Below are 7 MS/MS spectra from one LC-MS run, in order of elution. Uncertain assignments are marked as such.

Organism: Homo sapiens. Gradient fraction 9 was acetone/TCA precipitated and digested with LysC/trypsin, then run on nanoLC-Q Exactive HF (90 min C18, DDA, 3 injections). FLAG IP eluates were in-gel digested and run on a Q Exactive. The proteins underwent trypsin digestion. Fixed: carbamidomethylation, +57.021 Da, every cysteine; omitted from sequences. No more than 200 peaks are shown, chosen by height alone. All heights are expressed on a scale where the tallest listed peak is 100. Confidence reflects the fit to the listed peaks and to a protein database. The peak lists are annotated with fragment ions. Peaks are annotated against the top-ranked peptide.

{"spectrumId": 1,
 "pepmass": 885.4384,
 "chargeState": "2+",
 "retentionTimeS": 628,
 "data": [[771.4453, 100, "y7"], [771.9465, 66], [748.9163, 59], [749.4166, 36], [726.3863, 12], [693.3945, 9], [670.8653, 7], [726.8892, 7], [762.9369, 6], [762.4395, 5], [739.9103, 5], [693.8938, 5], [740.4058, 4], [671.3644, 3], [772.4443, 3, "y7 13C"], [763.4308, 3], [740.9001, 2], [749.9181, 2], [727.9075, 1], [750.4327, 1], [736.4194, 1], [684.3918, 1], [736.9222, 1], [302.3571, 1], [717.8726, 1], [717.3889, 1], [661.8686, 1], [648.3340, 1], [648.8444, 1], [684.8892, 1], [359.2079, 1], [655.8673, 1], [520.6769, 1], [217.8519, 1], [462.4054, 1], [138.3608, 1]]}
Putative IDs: {"FDEYGSSGRPRRSAGK": "about even, 60%"}

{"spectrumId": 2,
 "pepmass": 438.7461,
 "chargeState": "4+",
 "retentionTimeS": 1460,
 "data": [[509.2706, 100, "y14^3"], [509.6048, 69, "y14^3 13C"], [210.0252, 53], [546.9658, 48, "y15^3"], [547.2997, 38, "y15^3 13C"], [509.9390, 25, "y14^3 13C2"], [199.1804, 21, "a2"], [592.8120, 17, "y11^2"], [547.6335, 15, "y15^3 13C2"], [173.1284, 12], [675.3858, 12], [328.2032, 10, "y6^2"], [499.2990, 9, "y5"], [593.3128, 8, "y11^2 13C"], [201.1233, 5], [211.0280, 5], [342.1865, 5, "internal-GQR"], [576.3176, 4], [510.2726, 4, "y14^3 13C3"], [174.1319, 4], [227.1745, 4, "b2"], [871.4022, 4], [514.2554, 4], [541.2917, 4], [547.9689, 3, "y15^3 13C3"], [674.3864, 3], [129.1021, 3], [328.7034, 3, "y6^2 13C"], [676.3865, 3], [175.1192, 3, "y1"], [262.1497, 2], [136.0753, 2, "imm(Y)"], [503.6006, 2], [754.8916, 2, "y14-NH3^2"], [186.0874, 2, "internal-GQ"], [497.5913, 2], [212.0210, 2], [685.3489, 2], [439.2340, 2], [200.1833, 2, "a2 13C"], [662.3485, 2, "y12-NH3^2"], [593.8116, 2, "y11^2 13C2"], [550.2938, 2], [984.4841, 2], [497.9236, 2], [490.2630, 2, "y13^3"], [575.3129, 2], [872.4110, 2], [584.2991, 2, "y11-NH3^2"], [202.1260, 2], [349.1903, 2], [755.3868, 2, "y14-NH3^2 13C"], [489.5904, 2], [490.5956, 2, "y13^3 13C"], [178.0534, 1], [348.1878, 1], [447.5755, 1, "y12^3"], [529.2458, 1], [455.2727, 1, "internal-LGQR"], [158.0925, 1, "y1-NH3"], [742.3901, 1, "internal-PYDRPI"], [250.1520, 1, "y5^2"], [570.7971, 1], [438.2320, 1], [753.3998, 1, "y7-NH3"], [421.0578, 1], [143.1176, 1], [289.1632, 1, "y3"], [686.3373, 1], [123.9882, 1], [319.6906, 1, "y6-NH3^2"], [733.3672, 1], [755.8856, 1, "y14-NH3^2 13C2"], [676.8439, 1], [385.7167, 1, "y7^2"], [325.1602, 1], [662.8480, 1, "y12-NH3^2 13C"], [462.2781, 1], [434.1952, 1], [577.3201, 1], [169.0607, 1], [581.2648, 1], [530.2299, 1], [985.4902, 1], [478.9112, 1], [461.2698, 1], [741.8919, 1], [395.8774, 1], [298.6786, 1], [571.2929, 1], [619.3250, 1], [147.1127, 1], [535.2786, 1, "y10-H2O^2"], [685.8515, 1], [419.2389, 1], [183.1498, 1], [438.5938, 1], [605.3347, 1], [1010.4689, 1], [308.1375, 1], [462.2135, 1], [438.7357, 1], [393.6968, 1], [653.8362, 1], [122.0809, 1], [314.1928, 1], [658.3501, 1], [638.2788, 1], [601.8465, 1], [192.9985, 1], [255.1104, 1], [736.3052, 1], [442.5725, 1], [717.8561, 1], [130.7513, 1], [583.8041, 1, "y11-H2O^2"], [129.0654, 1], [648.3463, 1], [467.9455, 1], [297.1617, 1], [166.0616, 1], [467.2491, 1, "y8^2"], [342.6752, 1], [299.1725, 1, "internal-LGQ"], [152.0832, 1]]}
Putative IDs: {"LLGQRPGPYDRPIGGR": "almost certain, 99%"}

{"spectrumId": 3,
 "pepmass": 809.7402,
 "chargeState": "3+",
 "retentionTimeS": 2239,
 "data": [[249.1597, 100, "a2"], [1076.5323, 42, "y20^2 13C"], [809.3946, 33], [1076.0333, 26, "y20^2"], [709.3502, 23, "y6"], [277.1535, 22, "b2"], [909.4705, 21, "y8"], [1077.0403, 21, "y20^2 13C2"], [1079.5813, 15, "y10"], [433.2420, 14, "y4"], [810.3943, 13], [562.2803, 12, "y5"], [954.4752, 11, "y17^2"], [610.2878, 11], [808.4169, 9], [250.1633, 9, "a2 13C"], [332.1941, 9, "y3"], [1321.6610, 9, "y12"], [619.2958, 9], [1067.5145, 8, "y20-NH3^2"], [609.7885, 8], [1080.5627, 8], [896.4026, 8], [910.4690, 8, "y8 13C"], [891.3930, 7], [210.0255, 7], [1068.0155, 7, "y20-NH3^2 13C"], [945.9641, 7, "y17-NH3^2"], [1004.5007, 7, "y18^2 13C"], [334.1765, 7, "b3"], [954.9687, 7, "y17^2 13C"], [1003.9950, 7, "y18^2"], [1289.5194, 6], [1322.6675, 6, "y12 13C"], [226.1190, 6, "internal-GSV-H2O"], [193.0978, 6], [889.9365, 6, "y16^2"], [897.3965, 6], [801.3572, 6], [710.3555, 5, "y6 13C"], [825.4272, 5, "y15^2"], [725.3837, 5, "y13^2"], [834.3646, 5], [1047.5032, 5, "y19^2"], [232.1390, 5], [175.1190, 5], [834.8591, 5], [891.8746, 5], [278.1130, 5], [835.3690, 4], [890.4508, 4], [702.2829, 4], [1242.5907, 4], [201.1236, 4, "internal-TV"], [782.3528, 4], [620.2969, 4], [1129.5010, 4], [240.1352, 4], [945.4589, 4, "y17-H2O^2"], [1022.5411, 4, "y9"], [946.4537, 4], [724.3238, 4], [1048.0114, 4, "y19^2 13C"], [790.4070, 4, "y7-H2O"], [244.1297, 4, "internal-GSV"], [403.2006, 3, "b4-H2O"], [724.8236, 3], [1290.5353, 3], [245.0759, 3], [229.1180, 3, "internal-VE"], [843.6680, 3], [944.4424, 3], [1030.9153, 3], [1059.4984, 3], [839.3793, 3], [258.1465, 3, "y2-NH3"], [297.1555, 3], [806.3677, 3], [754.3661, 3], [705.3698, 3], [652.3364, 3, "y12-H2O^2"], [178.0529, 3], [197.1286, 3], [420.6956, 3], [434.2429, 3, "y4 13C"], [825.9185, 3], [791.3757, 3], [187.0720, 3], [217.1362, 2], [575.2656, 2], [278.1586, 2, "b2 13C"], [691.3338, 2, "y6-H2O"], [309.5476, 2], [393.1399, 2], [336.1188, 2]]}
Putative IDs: {"YIGSVEEAEKNQGLTVFETGQK": "almost certain, 99%"}
Probably mixed in: RGAYGGGYGGYDDYNGYNDGYGFGSDRFGR, 4+, precursor 809.09. Ions: y1 175.1190, y2 232.1390, b7 619.2958, b8 782.3528, b9 839.3793, b10 896.4026, b13 1289.5194

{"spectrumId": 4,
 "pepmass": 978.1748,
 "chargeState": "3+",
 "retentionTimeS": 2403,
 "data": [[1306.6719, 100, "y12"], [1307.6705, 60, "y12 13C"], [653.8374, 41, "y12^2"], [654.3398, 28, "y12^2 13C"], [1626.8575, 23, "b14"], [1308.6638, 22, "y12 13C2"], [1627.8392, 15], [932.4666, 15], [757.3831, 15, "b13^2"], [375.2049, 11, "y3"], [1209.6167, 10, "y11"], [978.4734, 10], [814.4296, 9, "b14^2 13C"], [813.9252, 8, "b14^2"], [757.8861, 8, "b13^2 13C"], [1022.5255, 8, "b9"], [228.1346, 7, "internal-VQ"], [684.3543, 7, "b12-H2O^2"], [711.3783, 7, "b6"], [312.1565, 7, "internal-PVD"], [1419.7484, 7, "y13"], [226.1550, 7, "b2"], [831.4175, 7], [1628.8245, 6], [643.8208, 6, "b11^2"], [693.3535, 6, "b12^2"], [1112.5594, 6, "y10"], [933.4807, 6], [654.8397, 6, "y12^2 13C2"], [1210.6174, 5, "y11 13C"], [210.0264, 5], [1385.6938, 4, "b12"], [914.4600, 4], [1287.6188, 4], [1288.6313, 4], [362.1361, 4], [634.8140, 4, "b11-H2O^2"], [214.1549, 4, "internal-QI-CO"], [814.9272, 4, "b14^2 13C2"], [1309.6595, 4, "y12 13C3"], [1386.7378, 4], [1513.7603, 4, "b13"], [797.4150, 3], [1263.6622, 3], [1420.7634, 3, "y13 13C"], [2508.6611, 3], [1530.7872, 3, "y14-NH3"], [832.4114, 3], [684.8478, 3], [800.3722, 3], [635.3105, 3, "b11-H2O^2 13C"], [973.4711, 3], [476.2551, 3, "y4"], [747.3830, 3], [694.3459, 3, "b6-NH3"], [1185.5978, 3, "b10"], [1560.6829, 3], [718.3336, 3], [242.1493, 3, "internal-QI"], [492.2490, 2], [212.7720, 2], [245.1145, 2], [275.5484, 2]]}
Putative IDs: {"KPKNENPVDYTVQIPPSTTYAITPMK": "highly likely, 90%"}

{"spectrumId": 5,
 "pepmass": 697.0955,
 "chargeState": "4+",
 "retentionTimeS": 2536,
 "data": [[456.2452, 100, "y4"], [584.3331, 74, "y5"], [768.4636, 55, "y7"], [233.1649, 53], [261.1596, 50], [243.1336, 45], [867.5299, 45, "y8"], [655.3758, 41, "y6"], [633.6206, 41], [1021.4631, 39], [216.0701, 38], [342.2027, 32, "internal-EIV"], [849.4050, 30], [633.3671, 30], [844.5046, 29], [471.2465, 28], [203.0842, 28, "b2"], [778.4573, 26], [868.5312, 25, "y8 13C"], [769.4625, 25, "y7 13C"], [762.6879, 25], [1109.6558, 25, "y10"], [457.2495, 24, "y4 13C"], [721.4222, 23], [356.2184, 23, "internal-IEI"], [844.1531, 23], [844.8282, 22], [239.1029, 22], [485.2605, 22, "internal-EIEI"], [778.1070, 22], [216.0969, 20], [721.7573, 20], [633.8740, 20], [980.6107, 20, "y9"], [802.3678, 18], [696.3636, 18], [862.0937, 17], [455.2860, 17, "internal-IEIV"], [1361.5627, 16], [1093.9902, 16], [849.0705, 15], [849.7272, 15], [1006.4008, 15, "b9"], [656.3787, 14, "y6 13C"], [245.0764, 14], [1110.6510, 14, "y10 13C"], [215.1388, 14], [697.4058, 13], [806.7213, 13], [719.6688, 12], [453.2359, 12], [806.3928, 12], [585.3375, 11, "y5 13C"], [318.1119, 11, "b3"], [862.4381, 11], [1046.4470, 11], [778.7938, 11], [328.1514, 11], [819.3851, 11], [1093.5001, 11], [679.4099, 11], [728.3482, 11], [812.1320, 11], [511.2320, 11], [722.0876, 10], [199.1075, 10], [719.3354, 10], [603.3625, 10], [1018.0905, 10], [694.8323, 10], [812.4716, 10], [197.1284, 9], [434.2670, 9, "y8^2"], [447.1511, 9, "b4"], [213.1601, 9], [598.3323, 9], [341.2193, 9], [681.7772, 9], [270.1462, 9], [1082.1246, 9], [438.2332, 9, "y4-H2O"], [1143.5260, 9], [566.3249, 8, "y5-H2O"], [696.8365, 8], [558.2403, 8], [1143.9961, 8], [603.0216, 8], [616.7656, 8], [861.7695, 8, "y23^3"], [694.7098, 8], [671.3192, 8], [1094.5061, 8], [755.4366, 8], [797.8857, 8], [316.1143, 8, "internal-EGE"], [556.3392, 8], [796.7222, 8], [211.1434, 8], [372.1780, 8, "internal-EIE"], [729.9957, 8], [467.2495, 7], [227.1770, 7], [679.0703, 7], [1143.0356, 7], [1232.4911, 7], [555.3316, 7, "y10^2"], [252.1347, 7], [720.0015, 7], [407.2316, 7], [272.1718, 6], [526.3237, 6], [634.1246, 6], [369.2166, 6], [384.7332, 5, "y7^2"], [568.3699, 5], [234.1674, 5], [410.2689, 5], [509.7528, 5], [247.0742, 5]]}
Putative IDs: {"AMDEMNGKEIEGEEIEIVLAKPPDK": "highly likely, 90%"}

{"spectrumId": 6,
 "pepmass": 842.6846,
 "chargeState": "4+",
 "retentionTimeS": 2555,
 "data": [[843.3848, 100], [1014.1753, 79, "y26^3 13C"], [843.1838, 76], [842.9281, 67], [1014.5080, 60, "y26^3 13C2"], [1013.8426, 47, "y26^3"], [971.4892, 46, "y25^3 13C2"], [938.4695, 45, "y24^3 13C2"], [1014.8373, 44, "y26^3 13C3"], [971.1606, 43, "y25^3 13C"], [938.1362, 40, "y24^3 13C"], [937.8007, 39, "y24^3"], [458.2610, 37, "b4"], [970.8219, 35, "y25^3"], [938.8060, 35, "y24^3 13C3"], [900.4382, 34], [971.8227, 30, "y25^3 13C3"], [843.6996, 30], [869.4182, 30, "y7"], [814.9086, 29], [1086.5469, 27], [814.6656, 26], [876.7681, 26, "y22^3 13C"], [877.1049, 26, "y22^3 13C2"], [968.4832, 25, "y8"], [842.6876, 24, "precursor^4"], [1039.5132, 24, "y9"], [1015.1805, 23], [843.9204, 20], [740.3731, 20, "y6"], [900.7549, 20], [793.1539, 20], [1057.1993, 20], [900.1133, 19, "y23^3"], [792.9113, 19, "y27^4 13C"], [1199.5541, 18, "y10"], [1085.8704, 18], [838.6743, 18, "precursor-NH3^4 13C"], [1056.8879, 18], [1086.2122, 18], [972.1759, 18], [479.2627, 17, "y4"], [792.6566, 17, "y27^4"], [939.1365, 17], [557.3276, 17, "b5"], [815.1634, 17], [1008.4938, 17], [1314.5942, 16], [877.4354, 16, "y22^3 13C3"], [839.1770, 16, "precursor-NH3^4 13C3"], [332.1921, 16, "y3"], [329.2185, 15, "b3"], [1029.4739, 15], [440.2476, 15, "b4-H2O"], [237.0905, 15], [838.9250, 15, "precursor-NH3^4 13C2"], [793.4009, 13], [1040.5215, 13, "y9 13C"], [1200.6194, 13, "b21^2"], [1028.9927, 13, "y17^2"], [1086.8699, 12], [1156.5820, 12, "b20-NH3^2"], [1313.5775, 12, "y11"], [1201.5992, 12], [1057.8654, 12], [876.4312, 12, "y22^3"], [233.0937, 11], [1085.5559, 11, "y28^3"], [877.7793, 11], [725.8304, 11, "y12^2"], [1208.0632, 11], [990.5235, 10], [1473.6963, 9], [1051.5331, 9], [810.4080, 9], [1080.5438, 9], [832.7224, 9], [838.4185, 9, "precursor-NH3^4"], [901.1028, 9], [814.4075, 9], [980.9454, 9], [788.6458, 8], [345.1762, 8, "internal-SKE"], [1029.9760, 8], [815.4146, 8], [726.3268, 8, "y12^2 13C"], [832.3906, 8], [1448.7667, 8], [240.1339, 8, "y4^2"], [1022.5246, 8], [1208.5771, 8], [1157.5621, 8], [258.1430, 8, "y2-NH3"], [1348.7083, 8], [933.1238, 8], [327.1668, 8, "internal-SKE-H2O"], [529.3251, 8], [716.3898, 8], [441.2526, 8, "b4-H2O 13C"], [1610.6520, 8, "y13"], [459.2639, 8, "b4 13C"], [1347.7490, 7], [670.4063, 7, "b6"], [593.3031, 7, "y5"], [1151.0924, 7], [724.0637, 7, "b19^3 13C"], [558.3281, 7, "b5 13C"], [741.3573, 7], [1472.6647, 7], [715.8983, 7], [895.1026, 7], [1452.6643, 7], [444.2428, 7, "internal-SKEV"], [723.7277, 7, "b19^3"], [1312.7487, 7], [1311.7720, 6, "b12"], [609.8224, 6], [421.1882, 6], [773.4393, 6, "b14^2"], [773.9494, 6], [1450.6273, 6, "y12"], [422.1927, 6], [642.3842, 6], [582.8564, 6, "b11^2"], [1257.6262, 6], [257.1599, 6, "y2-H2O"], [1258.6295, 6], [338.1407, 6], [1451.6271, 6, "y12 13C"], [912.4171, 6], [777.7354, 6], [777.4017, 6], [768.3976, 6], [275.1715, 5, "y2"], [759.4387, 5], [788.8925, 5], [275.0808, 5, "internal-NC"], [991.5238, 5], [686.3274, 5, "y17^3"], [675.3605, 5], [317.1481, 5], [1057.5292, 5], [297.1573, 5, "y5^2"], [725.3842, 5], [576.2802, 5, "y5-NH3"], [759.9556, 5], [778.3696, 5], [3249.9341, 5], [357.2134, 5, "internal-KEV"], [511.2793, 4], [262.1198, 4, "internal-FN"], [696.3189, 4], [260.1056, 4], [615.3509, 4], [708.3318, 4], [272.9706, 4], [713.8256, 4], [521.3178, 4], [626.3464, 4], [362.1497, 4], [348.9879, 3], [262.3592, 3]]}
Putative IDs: {"ISKEVLAGRPLFPHVLCHNCAVEFNFGQK": "almost certain, 99%"}

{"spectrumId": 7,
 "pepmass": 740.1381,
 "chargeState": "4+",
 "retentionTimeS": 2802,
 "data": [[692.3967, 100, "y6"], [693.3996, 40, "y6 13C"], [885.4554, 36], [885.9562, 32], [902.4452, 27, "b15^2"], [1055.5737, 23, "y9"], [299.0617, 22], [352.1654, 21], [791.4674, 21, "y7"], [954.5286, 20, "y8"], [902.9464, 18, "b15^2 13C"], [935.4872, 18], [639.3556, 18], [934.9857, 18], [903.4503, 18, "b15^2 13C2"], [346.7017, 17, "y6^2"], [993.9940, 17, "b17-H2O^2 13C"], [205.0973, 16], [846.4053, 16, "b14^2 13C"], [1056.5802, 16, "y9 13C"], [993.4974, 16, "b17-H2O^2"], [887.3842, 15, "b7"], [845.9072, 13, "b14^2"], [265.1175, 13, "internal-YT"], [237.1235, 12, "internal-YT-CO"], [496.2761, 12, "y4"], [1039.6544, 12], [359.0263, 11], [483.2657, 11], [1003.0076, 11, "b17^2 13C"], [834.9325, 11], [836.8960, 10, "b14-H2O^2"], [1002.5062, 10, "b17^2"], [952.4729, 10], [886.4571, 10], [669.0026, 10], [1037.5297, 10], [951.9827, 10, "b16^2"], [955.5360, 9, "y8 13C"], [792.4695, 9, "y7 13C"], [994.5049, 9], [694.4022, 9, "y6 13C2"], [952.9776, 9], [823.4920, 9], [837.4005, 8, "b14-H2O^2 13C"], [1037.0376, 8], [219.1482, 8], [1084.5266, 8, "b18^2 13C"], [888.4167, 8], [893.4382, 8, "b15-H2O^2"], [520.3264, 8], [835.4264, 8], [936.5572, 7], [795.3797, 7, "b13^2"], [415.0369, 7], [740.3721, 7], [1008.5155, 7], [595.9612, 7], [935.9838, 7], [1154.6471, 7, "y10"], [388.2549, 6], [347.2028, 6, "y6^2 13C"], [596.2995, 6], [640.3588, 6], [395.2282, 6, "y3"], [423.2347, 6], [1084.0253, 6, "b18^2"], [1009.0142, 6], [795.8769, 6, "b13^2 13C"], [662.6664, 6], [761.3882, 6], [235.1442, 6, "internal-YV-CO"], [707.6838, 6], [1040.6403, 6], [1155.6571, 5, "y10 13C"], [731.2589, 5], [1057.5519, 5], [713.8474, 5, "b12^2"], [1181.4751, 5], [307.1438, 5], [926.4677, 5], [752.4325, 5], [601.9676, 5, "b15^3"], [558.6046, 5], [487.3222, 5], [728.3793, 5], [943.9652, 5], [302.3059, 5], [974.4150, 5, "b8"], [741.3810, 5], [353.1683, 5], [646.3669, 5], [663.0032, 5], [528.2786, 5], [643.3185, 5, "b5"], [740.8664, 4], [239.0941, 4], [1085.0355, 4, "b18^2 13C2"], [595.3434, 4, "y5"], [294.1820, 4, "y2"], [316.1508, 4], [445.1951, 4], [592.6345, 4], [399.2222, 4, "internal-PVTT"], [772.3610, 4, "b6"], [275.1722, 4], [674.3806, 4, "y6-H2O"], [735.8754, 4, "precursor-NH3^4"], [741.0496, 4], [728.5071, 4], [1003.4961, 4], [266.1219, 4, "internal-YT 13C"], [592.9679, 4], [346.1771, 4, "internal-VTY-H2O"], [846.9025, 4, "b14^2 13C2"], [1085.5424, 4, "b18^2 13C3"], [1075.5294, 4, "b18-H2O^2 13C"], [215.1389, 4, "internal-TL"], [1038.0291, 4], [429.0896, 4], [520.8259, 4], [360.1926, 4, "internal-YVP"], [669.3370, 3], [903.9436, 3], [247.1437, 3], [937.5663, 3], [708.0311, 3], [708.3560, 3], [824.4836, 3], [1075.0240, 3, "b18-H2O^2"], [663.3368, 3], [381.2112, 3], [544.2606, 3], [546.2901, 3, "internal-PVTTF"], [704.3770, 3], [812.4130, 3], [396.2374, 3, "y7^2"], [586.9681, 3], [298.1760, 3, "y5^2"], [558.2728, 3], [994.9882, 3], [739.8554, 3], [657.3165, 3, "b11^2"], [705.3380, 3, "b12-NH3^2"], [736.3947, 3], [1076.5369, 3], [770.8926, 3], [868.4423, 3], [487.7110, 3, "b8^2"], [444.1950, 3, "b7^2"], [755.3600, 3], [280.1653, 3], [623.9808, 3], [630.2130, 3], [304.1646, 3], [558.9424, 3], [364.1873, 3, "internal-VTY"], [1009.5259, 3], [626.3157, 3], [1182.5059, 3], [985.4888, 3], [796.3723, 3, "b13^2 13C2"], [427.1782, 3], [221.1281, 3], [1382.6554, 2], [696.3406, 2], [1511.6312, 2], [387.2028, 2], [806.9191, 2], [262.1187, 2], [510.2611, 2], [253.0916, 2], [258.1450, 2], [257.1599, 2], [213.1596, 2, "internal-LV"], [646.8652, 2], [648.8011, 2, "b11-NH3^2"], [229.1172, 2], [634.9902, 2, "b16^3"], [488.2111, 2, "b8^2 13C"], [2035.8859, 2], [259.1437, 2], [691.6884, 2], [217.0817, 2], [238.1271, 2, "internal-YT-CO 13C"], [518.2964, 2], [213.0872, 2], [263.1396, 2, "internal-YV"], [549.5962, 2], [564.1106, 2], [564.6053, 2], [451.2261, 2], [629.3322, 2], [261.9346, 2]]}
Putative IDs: {"KRNEDEDSPNKLYTLVTYVPVTTFK": "almost certain, 99%"}